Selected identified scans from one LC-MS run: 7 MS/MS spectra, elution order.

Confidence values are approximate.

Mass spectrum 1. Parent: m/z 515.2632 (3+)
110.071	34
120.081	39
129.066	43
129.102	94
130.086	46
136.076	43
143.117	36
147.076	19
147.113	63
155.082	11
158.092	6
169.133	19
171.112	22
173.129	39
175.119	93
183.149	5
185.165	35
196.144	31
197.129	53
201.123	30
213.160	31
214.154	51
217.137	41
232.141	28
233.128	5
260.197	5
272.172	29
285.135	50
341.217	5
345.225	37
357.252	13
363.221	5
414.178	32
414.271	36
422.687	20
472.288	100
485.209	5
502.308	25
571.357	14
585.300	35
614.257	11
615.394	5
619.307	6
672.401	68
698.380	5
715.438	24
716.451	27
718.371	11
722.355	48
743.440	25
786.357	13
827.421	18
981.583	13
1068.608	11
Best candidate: FHEAESQSITGPLK, probability 0.99
Chemical formula: C68H106N18O23
Explained peaks: 110.071 (imm(H)); 120.081 (imm(F)); 129.102 (y1-H2O); 130.086 (y1-NH3); 147.113 (y1); 260.197 (y2); 285.135 (b2); 357.252 (y3); 414.178 (b3); 414.271 (y4); 614.257 (b5); 715.438 (y7)

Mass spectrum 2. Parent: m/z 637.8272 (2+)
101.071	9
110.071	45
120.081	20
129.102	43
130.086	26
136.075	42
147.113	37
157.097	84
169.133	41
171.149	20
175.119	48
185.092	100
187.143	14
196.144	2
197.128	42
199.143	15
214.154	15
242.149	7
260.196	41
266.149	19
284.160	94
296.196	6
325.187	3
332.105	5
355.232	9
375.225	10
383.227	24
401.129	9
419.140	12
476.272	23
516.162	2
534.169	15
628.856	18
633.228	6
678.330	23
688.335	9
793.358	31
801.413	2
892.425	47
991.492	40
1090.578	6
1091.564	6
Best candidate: SPVVVDSDTDLK, probability 0.99
Chemical formula: C54H91N13O22
Explained peaks: 129.102 (y1-H2O); 130.086 (y1-NH3); 147.113 (y1); 157.097 (a2); 169.133 (internal PV-CO); 171.149 (internal VV-CO); 185.092 (b2); 197.128 (internal PV); 199.143 (internal VV); 260.196 (y2); 266.149 (b3-H2O); 284.160 (b3); 296.196 (internal PVV); 355.232 (a4); 375.225 (y3); 383.227 (b4); 419.140 (internal DSDT); 476.272 (y4); 678.330 (y6); 793.358 (y7); 892.425 (y8); 991.492 (y9)

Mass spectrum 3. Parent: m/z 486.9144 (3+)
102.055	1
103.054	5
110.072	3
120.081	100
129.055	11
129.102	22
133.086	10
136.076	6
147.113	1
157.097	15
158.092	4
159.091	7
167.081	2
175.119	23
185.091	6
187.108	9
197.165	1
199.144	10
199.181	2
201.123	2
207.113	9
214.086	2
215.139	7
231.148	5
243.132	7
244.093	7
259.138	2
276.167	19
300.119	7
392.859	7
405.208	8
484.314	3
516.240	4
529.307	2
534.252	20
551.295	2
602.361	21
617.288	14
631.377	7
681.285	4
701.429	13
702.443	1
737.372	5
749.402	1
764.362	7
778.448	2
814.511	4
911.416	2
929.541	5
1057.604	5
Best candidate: KLEIFFM(+15.99)EETR, probability 0.99
Chemical formula: C66H103N15O20S
Explained peaks: 102.055 (imm(E)); 120.081 (imm(F)); 158.092 (y1-NH3); 175.119 (y1); 215.139 (internal LE-CO); 243.132 (internal LE); 259.138 (y2-NH3); 276.167 (y2); 405.208 (y3); 484.314 (b4); 516.240 (y4-H2O); 534.252 (y4); 617.288 (y5-CH4SO); 631.377 (b5); 681.285 (y5); 764.362 (y6-CH4SO); 778.448 (b6)

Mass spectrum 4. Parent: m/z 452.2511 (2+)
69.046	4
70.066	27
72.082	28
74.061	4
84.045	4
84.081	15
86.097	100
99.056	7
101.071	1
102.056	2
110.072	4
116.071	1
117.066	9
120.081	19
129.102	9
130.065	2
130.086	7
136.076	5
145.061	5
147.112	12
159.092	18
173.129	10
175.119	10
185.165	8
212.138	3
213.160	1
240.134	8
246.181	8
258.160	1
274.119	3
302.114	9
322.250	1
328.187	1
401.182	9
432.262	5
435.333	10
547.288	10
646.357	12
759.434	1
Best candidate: GSLVDWVK, probability 0.99
Chemical formula: C42H66N10O12
Explained peaks: 72.082 (imm(V)); 84.081 (imm(K-NH3)); 86.097 (imm(L/I)); 117.066 (a2); 129.102 (y1-H2O); 130.086 (y1-NH3); 145.061 (b2); 147.112 (y1); 159.092 (imm(W)); 185.165 (internal LV-CO); 213.160 (internal LV); 240.134 (b3-H2O); 246.181 (y2); 274.119 (internal DW-CO); 302.114 (internal DW); 328.187 (internal LVD); 401.182 (internal VDW); 432.262 (y3); 547.288 (y4); 646.357 (y5); 759.434 (y6)

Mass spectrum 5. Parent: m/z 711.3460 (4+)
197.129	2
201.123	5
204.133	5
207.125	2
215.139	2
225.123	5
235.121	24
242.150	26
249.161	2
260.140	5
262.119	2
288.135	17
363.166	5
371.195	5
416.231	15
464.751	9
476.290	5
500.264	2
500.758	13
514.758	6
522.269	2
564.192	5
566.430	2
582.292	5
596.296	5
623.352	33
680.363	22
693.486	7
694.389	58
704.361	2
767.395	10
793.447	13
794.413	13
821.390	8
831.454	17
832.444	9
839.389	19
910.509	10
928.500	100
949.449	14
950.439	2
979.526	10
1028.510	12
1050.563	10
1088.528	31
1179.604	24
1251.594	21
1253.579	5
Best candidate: GGFTQFRPHYITWYC(+57.02)PHAFTLSR, probability 0.99
Chemical formula: C134H184N36O32S
Explained peaks: 197.129 (internal IT-H2O); 201.123 (internal LS); 207.125 (internal PH-CO); 215.139 (internal IT); 235.121 (internal PH); 260.140 (internal TW-CO); 262.119 (b3); 288.135 (internal TW); 363.166 (b4); 416.231 (y7^2); 464.751 (y8^2); 476.290 (y4); 514.758 (b9^2); 596.296 (b10^2); 623.352 (y5); 694.389 (y6); 831.454 (y7); 928.500 (y8); 1028.510 (b9); 1088.528 (y9); 1251.594 (y10)

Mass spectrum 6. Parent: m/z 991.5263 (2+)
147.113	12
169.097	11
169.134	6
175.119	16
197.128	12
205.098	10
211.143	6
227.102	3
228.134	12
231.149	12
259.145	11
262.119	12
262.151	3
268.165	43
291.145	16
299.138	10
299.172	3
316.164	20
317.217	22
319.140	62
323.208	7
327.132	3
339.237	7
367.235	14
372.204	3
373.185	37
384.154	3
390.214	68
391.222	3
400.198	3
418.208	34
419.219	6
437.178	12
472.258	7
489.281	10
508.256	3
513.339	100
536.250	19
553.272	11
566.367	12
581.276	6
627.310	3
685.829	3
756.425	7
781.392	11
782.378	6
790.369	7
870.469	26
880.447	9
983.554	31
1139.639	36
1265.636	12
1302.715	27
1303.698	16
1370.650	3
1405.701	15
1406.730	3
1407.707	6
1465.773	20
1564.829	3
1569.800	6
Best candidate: GGFGVVYYGVLNNEPVAVK, probability 0.99
Chemical formula: C93H140N22O26
Explained peaks: 147.113 (y1); 169.134 (internal PV-CO); 197.128 (internal PV); 205.098 (internal GF); 227.102 (internal EP); 228.134 (internal LN); 262.119 (b3); 268.165 (internal PVA); 291.145 (a4); 299.138 (internal YY-CO); 317.217 (y3); 319.140 (b4); 327.132 (internal YY); 367.235 (internal PVAV); 384.154 (internal YYG); 390.214 (a5); 400.198 (b5-H2O); 418.208 (b5); 513.339 (y5); 756.425 (y7); 870.469 (y8); 983.554 (y9); 1139.639 (y11); 1302.715 (y12); 1465.773 (y13); 1564.829 (y14)

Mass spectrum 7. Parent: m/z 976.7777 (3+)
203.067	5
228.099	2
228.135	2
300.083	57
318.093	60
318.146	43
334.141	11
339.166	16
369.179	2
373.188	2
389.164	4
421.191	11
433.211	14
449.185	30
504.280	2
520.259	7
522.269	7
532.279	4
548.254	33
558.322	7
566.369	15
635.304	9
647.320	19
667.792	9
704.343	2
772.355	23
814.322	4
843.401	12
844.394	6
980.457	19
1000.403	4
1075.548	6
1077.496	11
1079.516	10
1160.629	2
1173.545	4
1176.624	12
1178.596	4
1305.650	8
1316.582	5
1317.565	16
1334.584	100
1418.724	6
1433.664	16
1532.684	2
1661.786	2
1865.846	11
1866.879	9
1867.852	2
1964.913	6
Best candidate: DSDVPGYMVVGFEVVPC(+57.02)SFAHNGESTK, probability 0.90
Chemical formula: C128H190N32O43S2
Explained peaks: 203.067 (b2); 300.083 (b3-H2O); 318.093 (b3); 318.146 (internal PGY); 334.141 (internal GFE); 369.179 (internal DVPG); 433.211 (internal VGFE); 449.185 (internal PGYM); 548.254 (internal PGYMV); 635.304 (y6); 647.320 (internal PGYMVV); 667.792 (y12^2); 772.355 (y7); 843.401 (y8); 1077.496 (y10); 1316.582 (y12-H2O); 1317.565 (y12-NH3); 1334.584 (y12); 1433.664 (y13); 1661.786 (y15); 1865.846 (y17); 1964.913 (y18)

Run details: In terms of species, the sample is from Arabidopsis thaliana. Experimental condition: strain: Col-0; material: roots; treatment: naphthyl acetic acid; dose: 5 µM; time: 3 days after treatment (17 days growth); medium: 0.3x Murashige and Skoog, 1% sucrose, liquid; extract: anti-GFP co-immunoprecipitation of crosslinked microsomes. The peptides result from digestion with trypsin. The mass spectrometer was Q Exactive.